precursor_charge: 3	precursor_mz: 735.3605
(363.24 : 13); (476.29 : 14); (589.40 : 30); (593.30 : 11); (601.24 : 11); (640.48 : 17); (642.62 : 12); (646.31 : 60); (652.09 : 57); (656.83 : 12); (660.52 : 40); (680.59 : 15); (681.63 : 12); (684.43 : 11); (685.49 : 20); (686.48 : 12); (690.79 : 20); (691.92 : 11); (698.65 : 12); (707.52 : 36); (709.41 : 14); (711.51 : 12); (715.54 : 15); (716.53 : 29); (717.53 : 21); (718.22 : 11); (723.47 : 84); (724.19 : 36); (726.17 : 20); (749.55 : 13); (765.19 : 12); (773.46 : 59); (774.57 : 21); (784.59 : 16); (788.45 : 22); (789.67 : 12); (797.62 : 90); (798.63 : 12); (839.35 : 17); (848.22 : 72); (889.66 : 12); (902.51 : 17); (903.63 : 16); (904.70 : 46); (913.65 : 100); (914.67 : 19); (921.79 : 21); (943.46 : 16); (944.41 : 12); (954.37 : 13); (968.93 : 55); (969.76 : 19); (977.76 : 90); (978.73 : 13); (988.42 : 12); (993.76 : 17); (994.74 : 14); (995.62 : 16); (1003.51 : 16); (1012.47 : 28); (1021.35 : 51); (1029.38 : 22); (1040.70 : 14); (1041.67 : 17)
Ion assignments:
y3+	363.24
y4+	476.29
y5+	589.40
y6+	660.52
y7+	773.46
y8+	902.51
y9+	1003.51
y12++	680.59
y14++	797.62
y15++	848.22
y16++	913.65
y17++	977.76
y18++	1021.35
b10++	601.24
b12++	716.53
b16++	921.79
b5-H2O+	593.30
b12-H2O++	707.52
b11++ or y17+++	652.09
y7+ isotope	774.57
Suggested sequence: YSQMTPHELNTEIALLSEK [99%]
Chemical formula: C96H154N24O33S
Calculated mass: 2203.0831 Da
Precursor error: -10.6 ppm
Explained intensity: 48%
Backbone bonds with an ion: 13 of 18
Protein: Uncharacterized protein YfhH (yfhH, O31576)
Location: 5-23
Measured neutral mass: 2203.060 Da
Stretches of unproven order: P6-H7, E8-N10, S17-K19

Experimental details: Sample: Bacillus subtilis subsp. subtilis str. 168. Conditions of this sample: strain: 168 trp+; material: cells (intracellular proteins); extract: Arg-C digest; method: LTQ Orbitrap Elite, CID. These are CID spectra. MS2 resolution: low (0.5 m/z tolerance).